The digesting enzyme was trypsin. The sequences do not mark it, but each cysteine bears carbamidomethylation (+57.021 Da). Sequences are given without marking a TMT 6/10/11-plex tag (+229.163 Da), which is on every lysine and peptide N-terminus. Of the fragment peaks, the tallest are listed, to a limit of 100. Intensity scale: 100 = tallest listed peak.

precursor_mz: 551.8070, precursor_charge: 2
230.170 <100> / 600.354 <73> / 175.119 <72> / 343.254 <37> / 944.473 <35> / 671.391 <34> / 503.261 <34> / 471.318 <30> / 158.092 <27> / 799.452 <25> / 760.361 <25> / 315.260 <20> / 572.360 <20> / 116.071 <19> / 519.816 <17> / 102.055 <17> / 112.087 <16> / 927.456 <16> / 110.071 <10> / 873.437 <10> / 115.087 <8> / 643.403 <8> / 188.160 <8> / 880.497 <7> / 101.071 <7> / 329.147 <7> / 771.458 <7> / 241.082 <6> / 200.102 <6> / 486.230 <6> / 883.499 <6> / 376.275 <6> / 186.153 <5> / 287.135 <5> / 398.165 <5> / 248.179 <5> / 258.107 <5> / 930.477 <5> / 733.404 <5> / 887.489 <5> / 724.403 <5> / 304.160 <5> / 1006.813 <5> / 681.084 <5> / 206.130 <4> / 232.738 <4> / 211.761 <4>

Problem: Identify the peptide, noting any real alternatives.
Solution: LQEAQER - 95%

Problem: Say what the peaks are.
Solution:
101.071 → imm Q
102.055 → imm E
112.087 → imm R-NH3
158.092 → y1-NH3
175.119 → y1
200.102 → int. AQ
230.170 → cleaved tag
258.107 → int. QE
287.135 → y2-NH3
304.160 → y2
315.260 → a1
329.147 → int. QEA
343.254 → b1
471.318 → b2
486.230 → y4-NH3
503.261 → y4
572.360 → a3
600.354 → b3
671.391 → b4
760.361 → y6
771.458 → a5
799.452 → b5